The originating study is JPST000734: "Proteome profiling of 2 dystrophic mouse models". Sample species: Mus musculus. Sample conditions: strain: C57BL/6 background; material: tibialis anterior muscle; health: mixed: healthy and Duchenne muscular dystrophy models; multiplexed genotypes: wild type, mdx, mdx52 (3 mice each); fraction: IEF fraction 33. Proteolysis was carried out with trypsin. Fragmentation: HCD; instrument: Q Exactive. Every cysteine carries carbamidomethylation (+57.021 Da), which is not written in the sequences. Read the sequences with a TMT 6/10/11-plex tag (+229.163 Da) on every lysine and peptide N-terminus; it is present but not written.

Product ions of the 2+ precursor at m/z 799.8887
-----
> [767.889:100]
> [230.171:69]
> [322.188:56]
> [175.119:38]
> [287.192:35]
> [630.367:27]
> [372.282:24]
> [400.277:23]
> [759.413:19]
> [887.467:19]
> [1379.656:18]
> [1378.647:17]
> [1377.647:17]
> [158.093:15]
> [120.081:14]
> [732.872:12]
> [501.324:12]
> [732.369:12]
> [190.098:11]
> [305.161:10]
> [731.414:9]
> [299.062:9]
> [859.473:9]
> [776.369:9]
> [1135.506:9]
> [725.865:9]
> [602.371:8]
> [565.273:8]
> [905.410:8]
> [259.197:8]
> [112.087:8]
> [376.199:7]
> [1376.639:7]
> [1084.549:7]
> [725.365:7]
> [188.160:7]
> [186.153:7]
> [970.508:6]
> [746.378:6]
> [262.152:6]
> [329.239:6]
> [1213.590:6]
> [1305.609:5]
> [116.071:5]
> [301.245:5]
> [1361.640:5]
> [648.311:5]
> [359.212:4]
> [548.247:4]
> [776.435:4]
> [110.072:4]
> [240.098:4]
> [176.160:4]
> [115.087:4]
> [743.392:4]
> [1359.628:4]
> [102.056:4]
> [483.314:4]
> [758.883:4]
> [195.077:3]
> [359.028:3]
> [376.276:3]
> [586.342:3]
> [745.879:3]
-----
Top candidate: GITQ(deam)EQM(ox)NEFR (99%)
PTMs: deamidation on Q4 and oxidation on M7 | Elemental formula: C64[13C]4H108N17[15N]O24S | Precursor error: +1.2 ppm | Matched intensity: 71% | Bonds covered: 9 of 10 | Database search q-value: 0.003 | Protein match: Alpha-actinin-2 (Actn2, Q9JI91) | Protein positions: 749-759 | Organism: Mus musculus | Stretches of unproven order: N8-E9
Identified fragments:
| m/z | ion |
|---|---|
| 175.119 | y(1) |
| 322.188 | y(2) |
| 565.273 | y(4) |
| 287.192 | b(1) |
| 400.277 | b(2) |
| 501.324 | b(3) |
| 630.367 | b(4) |
| 759.413 | b(5) |
| 887.467 | b(6) |
| 158.093 | y(1)-NH3 |
| 305.161 | y(2)-NH3 |
| 548.247 | y(4)-NH3 |
| 648.311 | y(5)-CH4SO |
| 776.369 | y(6)-CH4SO |
| 905.410 | y(7)-CH4SO |
| 1135.506 | y(9)-CH4SO |
| 483.314 | b(3)-H2O |
| 970.508 | b(7)-CH4SO |
| 1084.549 | b(8)-CH4SO |
| 1213.590 | b(9)-CH4SO |
| 259.197 | a(1) |
| 372.282 | a(2) |
| 602.371 | a(4) |
| 731.414 | a(5) |
| 859.473 | a(6) |
| 767.889 | prec-CH4SO^2+ |
| 102.056 | E immonium |
| 112.087 | R-NH3 immonium |
| 120.081 | F immonium |
| 230.171 | whole tag |